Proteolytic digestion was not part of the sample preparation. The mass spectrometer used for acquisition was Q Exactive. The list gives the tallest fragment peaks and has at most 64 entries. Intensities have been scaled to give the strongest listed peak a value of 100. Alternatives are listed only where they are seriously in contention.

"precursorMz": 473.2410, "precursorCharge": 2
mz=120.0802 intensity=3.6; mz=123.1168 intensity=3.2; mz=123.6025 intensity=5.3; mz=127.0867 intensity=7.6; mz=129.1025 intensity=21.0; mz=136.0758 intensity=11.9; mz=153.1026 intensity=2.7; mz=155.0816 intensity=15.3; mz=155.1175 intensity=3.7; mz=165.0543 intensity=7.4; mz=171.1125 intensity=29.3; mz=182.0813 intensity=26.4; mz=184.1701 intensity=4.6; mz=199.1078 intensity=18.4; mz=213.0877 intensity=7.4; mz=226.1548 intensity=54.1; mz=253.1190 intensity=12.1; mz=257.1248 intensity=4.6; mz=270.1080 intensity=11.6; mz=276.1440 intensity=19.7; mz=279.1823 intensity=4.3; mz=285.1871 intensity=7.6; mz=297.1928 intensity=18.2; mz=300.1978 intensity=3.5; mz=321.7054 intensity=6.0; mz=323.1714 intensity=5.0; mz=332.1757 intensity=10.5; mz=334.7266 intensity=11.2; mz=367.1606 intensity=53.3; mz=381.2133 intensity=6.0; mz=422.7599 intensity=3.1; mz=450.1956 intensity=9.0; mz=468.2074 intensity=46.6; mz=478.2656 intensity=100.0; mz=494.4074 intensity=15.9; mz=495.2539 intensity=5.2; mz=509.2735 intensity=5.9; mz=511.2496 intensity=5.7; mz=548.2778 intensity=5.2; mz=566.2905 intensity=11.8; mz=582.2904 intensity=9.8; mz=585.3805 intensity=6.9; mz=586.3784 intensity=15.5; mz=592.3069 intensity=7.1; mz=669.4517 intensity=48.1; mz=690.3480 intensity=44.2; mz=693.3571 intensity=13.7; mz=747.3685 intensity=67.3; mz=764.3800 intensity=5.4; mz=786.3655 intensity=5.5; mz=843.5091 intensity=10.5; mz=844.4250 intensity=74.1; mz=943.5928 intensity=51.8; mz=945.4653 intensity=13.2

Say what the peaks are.
182.0813 is y1, 253.1190 is y2, 381.2133 is y3, 478.2656 is y4, 690.3480 is y6, 747.3685 is y7, 844.4250 is y8, 199.1078 is b2, 468.2074 is b5, 693.3571 is b7, 450.1956 is b5-H2O, 171.1125 is a2, 945.4653 is precursor, 127.0867 is internal-PG-CO, 155.0816 is internal-PG, 213.0877 is internal-PD, 226.1548 is internal-PK, 270.1080 is internal-GPD, 297.1928 is internal-PKA, 367.1606 is internal-PGPD, 509.2735 is internal-PDPKA, 592.3069 is internal-PGPDPK, 136.0758 is immonium Y

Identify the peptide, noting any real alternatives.
TPGPDPKAY
How sure: high

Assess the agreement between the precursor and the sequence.
Error in ppm: +7.5 (calculated m/z 473.2374).

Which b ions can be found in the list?
b2, b5 and b7.

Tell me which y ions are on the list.
y1, y2, y3, y4, y6, y7 and y8.

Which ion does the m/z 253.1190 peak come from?
The ion at m/z 253.1190 is y2, corresponding to the last 2 residues (AY), charge 1+.